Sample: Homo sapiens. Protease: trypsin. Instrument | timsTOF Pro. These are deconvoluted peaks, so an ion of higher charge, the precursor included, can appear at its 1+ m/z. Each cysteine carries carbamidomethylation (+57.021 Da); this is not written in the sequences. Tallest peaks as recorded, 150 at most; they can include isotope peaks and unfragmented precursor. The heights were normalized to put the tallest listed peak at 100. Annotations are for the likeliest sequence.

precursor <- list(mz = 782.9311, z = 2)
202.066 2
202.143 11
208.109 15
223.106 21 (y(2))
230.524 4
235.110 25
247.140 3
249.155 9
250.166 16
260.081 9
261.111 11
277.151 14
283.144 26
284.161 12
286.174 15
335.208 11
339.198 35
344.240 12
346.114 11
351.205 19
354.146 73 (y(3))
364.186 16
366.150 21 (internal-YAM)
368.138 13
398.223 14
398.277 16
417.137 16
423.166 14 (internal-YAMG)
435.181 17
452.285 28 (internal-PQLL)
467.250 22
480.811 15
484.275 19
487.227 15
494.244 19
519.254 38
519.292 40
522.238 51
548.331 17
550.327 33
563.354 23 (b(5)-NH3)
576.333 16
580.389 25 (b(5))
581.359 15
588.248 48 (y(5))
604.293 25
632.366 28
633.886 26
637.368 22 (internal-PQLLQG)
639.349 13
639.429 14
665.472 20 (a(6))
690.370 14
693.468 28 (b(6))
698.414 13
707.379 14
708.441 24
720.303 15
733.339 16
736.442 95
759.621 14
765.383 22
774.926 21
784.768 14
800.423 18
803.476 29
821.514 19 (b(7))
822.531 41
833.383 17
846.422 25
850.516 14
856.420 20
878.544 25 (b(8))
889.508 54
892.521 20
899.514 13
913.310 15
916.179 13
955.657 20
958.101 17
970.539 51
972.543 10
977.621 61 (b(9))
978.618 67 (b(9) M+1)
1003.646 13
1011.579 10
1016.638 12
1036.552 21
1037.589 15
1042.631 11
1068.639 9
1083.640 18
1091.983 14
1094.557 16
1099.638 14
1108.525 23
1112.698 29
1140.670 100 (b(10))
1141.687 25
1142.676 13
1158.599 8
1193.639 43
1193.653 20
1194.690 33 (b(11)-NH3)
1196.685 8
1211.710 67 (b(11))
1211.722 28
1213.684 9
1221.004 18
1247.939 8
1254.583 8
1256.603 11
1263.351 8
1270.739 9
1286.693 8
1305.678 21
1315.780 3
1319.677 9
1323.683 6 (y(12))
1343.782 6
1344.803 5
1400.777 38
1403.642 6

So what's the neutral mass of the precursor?
Applying (m/z − 1.00728) × 2 yields 1563.848 Da.

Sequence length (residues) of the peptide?
14 residues.

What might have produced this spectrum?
{"LKPQLLQGVYAMGF": 0.99}

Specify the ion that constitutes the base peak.
m/z 1140.670: b(10), the first 10 residues (LKPQLLQGVY), charge 1+.